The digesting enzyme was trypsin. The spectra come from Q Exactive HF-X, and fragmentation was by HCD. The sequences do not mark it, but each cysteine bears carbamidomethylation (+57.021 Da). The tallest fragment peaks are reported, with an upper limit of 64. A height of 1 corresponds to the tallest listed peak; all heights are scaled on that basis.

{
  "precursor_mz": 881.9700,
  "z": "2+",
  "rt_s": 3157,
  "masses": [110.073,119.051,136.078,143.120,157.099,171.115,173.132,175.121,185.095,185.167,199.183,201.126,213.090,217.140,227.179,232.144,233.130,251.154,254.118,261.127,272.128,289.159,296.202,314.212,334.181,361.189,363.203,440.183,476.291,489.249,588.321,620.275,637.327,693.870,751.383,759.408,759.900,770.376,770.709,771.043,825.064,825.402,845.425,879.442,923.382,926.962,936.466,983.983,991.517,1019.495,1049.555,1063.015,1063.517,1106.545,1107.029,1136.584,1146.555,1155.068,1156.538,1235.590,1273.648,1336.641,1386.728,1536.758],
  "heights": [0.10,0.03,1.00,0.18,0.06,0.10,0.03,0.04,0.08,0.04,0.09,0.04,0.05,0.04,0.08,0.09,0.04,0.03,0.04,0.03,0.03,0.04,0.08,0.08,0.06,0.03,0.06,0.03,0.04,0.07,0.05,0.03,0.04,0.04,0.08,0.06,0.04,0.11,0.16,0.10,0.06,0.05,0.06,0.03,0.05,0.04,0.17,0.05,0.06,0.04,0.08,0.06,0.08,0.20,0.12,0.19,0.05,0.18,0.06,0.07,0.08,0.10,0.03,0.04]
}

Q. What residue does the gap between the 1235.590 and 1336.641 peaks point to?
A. The gap equals 101.051 and corresponds to threonine (T), which has a residue mass of 101.048.

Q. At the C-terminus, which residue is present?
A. Arginine [R].

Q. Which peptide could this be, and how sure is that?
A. ILSLTEN[Deamidated]GTDEIISTR (0.99)

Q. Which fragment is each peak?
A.
175.121: y1
199.183: a2
227.179: b2
296.202: b3-H2O
314.212: b3
363.203: y3
476.291: y4
991.517: y9
1106.545: y10
1235.590: y11
1336.641: y12
1536.758: y14

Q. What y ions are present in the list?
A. y1, y3, y4, y9, y10, y11, y12 and y14.

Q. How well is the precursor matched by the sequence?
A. Error +14.6 ppm vs. calculated m/z 881.9571.

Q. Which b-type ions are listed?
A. b2 and b3.